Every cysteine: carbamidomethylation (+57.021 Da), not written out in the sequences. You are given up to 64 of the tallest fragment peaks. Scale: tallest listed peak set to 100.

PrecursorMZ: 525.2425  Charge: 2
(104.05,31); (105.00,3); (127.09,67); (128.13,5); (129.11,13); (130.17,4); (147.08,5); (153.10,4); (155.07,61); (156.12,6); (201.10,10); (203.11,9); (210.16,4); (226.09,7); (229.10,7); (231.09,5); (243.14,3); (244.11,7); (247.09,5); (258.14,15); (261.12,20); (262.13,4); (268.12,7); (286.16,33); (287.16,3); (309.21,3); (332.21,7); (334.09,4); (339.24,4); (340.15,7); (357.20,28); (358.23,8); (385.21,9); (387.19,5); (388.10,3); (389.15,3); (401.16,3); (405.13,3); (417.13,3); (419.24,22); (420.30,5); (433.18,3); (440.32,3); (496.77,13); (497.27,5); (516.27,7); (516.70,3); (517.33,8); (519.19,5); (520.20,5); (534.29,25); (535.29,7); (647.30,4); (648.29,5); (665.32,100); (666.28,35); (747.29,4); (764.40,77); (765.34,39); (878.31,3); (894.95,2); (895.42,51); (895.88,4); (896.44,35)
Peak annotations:
147.08 → y(1)
261.12 → y(2)
332.21 → y(3)
419.24 → y(4)
534.29 → y(5)
665.32 → y(6)
764.40 → y(7)
895.42 → y(8)
496.77 → y(9)++
155.07 → b(2)
286.16 → b(3)
385.21 → b(4)
129.11 → y(1)-H2O
243.14 → y(2)-H2O
244.11 → y(2)-NH3
401.16 → y(4)-H2O
647.30 → y(6)-H2O
648.29 → y(6)-NH3
268.12 → b(3)-H2O
127.09 → a(2)
258.14 → a(3)
357.20 → a(4)
104.05 → M immonium
420.30 → y(4) 13C
535.29 → y(5) 13C
666.28 → y(6) 13C
765.34 → y(7) 13C
Putative IDs:
#1 GPMVMDSANK | secure, 99%
PTMs: none
Chemical formula: C42H72N12O15S2
Precursor mass error: +2.2 ppm
Explained intensity: 77%
Bonds covered: 9 of 9
Protein: Ketol-acid reductoisomerase (NADP(+)) (ilvC, A9A2E4)
Location: 263-272
Organism: Nitrosopumilus maritimus

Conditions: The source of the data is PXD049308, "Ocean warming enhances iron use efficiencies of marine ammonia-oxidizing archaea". This one is from Nitrosopumilus maritimus SCM1. Recorded for this sample: strain: SCM1; material: whole cells; medium: trace metal clean medium with 1 mM ammonia. Digested with trypsin. For these measurements the instrument was Orbitrap Fusion. Expect fragment mass errors of up to 0.5 m/z.